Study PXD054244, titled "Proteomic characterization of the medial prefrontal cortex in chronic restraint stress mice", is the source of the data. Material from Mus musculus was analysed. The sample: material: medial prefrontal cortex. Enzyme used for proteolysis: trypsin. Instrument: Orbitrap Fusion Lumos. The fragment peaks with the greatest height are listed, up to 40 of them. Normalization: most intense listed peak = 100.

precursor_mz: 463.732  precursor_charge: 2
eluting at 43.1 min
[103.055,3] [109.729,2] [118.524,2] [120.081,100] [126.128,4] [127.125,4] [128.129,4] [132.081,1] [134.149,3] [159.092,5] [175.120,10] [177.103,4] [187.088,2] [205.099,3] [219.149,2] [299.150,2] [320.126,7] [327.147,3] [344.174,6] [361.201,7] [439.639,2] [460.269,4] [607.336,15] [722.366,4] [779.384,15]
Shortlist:
  FGDFVWR [99%]
PTMs: none; Calculated monoisotopic mass: 925.4446 Da; Backbone bonds with an ion: 6 of 6; Stretches of unproven order: none
Marked peaks: 120.081 (F immonium), 159.092 (W immonium), 175.120 (y1), 177.103 (a2), 187.088 (b2-H2O), 205.099 (b2), 320.126 (b3), 344.174 (y2-NH3), 361.201 (y2), 460.269 (y3), 607.336 (y4), 722.366 (y5), 779.384 (y6)